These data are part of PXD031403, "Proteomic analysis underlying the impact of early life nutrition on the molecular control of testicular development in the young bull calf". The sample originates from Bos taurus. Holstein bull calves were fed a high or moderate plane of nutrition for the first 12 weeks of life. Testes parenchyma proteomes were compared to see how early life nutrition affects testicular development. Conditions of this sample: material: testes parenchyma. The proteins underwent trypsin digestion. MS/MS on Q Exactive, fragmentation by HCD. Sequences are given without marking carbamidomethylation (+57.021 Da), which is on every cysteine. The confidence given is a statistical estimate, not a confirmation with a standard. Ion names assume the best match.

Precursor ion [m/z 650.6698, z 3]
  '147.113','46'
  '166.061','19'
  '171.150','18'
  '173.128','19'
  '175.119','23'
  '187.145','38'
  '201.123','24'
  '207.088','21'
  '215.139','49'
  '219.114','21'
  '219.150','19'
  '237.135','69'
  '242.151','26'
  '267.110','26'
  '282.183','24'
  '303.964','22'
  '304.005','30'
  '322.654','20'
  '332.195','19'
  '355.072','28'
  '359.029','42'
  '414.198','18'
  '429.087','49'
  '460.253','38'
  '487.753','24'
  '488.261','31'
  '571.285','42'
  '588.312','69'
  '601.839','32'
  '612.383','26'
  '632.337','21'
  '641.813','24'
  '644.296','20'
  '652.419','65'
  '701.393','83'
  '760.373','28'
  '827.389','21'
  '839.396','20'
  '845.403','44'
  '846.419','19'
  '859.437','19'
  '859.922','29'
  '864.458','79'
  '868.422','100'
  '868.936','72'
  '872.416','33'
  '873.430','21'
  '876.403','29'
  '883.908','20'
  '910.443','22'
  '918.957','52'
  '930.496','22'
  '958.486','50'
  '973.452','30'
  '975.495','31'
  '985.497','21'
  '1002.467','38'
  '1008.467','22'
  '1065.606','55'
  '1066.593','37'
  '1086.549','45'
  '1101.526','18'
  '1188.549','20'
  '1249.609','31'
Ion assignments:
mz,ion
147.113,y1
187.145,a2
201.123,y2-NH3
215.139,b2
242.151,internal-LQ
332.195,y3
414.198,b7-H2O²⁺
460.253,y4
571.285,y5-NH3
588.312,y5
701.393,y6
827.389,b7-H2O
845.403,b7
859.437,y14-H2O²⁺
859.922,y14-NH3²⁺
864.458,y7
910.443,y15-NH3²⁺
918.957,y15²⁺
930.496,a8
958.486,b8
975.495,y8-NH3
1086.549,b9
1249.609,b10
First choice: LTEDRETLQYLQQNAK 0.99
Elemental formula: C83H136N24O30
Monoisotopic mass: 1948.9854 Da
Error: +1.1 ppm
Matched intensity: 41%
Bonds covered: 10 of 15
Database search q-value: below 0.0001
Protein match: Gamma-tubulin complex component (TUBGCP2, A0ABI0NKK4)
Location: 88-103
Species: Bos taurus
Residues the ladder does not order: E3-T7, N14-A15